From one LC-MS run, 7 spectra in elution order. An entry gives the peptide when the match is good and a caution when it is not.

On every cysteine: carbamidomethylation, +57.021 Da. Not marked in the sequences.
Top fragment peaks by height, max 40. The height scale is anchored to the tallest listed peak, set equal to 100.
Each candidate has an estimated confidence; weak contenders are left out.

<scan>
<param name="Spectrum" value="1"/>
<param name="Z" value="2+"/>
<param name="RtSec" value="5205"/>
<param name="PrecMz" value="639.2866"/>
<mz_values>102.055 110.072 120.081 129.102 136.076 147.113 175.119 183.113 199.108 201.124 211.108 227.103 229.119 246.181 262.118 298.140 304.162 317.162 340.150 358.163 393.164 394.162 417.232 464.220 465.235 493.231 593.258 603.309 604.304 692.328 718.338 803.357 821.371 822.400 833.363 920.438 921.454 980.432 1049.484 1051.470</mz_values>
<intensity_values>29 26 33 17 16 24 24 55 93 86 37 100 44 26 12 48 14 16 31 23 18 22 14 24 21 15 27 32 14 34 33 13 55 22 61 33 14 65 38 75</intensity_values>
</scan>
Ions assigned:
- y1+ +R, 175.119
- y2+ +E, 304.162
- y5+ +AVE, 603.309
- y6+ +D, 718.338
- y7+ +D, 833.363
- y8+ +F, 980.432
- y9+ +A, 1051.470
- b2+ +[+26.0157]-EA, 227.103
- b3+ +A, 298.140
- a2+, 199.108
- internal VE-CO, 201.124
- internal VE-H2O, 211.108
- internal VE, 229.119
- internal VEE-H2O, 340.150
- internal VEE, 358.163
- immonium E, 102.055
- immonium F, 120.081
Possible sequences:
- [+26.0157]-EAAFDDAVEER | strong, 90%
PTMs: an acetaldehyde adduct on the N-terminus

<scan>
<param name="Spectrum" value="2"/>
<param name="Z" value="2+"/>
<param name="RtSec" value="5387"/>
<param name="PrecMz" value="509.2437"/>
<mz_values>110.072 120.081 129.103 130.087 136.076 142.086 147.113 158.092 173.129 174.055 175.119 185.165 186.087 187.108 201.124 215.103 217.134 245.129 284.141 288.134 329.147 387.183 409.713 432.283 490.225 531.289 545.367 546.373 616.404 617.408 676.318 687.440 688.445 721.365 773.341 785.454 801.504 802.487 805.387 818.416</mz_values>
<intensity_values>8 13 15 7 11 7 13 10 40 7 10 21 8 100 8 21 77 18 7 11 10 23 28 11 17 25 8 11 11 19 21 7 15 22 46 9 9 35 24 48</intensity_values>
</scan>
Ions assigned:
- y1+ +K, 147.113
- y5+, 490.225
- y7++ +PW, 387.183
- b2+ +PF, 245.129
- y1-H2O+, 129.103
- y1-NH3+, 130.087
- a2+, 217.134
- immonium F, 120.081
Possible sequences:
- PFPWGDGNK | moderate, 80%
- another sequence or form | very weak, 20%

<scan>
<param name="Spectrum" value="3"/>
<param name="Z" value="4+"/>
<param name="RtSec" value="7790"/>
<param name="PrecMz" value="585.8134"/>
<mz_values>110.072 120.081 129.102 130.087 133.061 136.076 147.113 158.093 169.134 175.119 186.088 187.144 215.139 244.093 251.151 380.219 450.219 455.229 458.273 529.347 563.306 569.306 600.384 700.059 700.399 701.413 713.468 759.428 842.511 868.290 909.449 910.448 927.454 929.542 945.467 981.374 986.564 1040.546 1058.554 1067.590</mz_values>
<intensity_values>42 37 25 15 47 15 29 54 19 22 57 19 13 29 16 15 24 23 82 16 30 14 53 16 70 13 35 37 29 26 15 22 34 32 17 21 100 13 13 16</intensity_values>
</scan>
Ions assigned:
- y1+ +K, 147.113
- y13++, 701.413
- b2+ +DQ, 244.093
- y1-H2O+, 129.102
- y1-NH3+, 130.087
- y19-NH3++, 1040.546
- immonium H, 110.072
Possible sequences:
- DQDTLTQHGIHDGLTVHLVIK | weak, 60%
- another sequence or form | weak, 40%

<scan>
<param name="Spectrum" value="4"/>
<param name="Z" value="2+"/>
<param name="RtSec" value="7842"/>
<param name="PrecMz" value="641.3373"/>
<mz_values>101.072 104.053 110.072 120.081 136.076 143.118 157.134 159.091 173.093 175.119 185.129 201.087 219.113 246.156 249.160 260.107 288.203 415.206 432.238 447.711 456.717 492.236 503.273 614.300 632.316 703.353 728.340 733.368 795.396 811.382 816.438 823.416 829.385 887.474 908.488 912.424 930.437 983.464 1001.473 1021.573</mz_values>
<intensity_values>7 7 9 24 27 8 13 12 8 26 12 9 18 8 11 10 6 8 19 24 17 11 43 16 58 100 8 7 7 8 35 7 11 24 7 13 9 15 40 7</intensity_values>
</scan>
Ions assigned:
- y1+ +R, 175.119
- y2+ +L, 288.203
- y7+, 795.396
- y8+ +L, 908.488
- y9+ +L, 1021.573
- b2+ +MQ, 260.107
- immonium Q, 101.072
- immonium M, 104.053
- immonium Y, 136.076
Possible sequences:
- MQLLAASYDLR via the M+1 peak | moderate, 70%
- another sequence or form | very weak, 30%

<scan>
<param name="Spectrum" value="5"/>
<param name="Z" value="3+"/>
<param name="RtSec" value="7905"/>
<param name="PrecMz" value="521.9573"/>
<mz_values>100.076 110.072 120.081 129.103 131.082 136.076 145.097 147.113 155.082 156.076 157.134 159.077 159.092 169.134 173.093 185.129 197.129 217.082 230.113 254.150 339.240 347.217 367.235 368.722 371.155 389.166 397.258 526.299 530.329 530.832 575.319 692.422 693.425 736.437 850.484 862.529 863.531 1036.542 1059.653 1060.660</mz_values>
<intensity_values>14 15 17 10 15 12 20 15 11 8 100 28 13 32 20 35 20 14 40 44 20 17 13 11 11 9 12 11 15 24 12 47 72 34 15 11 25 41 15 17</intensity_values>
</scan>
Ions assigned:
- y1+ +K, 147.113
- y3+ +HL, 397.258
- y4+ +E, 526.299
- y6+ +PL, 736.437
- y6++, 368.722
- y7+ +N, 850.484
- y9+ +GE, 1036.542
- y10++ +L, 575.319
- b2+ +AL, 185.129
- y1-H2O+, 129.103
- b3-H2O+, 254.150
- a2+, 157.134
- internal SAA, 230.113
- immonium H, 110.072
Possible sequences:
- ALSAALGENPLEHLK via the M+1 peak | very strong, 99%
PTMs: none

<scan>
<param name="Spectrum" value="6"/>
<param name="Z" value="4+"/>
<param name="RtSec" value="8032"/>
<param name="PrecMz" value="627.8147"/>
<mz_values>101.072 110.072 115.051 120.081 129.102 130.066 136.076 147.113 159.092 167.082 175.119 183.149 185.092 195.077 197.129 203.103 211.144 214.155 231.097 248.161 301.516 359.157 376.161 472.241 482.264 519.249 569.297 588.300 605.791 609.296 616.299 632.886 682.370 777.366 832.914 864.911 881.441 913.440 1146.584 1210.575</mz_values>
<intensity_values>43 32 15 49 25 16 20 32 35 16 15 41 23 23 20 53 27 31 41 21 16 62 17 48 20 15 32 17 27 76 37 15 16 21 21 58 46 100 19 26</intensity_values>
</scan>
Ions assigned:
- y1+ +K, 147.113
- y2+ +T, 248.161
- y4+ +SF, 482.264
- y10+, 1210.575
- y10++, 605.791
- y14++, 864.911
- y15++ +P, 913.440
- y15+++, 609.296
- b2+ +TE, 231.097
- b3+ +Q, 359.157
- b4+ +L, 472.241
- b5+ +P, 569.297
- b6+ +L, 682.370
- y1-H2O+, 129.102
- y10-CH4SO+, 1146.584
- y14-CH4SO++, 832.914
- y15-CH4SO++, 881.441
- a2+, 203.103
- internal LP-CO, 183.149
- internal LP, 211.144
- internal PFHH, 519.249
- internal PPFHH, 616.299
- immonium Q, 101.072
- immonium H, 110.072
- immonium F, 120.081
Possible sequences:
- TEQLPLPPFHHPM[+15.9949]LQQDSFTK via the M+1 peak | very strong, 99%
PTMs: oxidation on M13

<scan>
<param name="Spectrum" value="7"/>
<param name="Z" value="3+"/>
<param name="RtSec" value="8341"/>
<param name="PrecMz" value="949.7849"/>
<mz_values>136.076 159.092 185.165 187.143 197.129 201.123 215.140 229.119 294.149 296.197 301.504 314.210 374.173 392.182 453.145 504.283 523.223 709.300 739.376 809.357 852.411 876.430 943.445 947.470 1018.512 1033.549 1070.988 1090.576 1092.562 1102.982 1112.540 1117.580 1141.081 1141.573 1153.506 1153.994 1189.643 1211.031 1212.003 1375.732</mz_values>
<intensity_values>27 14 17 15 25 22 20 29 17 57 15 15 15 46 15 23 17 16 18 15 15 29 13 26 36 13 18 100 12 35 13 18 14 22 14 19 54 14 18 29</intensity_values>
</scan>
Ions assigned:
- y6+, 739.376
- y7+ +H, 876.430
- y8+ +A, 947.470
- y9+ +A, 1018.512
- y10+ +V, 1117.580
- y20++, 1112.540
- y21++ +G, 1141.081
- b3+ +EYC, 453.145
- prec-H2O+++, 943.445
- immonium Y, 136.076
Possible sequences:
- EYCLGPTHEEAVTELVAAHSNLSYR via the M+1 peak | strong, 90%
PTMs: only the fixed ones

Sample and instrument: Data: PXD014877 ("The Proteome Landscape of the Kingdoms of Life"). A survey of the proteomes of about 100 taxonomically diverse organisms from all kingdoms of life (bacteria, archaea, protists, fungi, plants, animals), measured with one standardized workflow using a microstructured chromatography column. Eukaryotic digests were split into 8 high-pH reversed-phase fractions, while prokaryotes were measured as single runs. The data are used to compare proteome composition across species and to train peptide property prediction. Conditions of this sample: organism: Gallus gallus; fraction: high-pH fraction 7. Proteolytic enzyme: trypsin. Instrument and fragmentation method: Q Exactive, HCD.